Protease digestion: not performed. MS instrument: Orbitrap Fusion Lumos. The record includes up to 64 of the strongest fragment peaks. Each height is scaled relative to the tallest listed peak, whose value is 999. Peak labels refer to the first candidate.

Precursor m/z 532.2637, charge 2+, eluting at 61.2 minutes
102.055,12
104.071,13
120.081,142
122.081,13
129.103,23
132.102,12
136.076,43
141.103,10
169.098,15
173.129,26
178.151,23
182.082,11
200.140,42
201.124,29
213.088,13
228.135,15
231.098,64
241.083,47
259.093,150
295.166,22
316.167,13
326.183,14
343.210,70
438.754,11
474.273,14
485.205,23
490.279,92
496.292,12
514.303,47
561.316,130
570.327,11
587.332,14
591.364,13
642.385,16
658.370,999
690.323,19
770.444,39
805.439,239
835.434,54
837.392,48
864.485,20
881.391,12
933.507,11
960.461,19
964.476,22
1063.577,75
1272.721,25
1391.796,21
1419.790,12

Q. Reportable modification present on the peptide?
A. No, nothing to report.

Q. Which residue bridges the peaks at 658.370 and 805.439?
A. The observed gap, 147.069, agrees with the residue mass of phenylalanine (F), 147.068.

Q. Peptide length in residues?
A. A total of 9 residues.

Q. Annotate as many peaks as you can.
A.
102.055	a1
120.081	imm(F)
141.103	int(PA-CO)
169.098	int(PA)
231.098	a2
241.083	b2-H2O
259.093	b2
316.167	int(FPA)
326.183	y3-NH3
343.210	y3
485.205	b4-H2O
490.279	y4
561.316	y5
658.370	y6
805.439	y7

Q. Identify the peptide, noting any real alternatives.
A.
  EEFPAFPRA [confident, 99%]

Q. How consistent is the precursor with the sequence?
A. Calc. m/z 532.2640, error -0.6 ppm.

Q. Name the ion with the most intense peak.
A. That's y6 at m/z 658.370, in other words the last 6 residues (PAFPRA), charge 1+.

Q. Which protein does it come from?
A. Sorting nexin-15 (SNX15, Q9NRS6), residues 74 to 82.